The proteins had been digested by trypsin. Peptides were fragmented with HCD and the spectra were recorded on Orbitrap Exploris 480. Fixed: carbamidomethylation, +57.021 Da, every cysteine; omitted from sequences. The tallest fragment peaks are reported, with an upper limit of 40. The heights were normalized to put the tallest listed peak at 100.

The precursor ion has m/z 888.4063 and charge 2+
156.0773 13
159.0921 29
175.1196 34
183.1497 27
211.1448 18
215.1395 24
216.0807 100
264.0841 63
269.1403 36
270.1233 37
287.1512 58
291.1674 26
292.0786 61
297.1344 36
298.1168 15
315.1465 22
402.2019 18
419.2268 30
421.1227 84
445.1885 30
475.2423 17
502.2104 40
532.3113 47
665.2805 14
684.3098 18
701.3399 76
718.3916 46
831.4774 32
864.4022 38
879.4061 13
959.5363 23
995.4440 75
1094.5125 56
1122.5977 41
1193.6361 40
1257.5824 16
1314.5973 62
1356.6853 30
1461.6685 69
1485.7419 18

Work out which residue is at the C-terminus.
Residue: arginine (R).

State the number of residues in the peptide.
It contains 13 residues.

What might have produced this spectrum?
1) QWFGYVMYPENWR | confident

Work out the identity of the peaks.
701.3399	y5
995.4440	y7
1461.6685	y11
1314.5973	y10
287.1512	a2
1094.5125	y8
502.2104	b4-NH3
864.4022	y6
297.1344	b2-H2O
175.1196	y1
445.1885	b3-NH3
159.0921	imm. W
315.1465	b2
684.3098	y5-NH3
475.2423	y3
1257.5824	y9
298.1168	b2-NH3
665.2805	b5-NH3
879.4061	parent-H2O++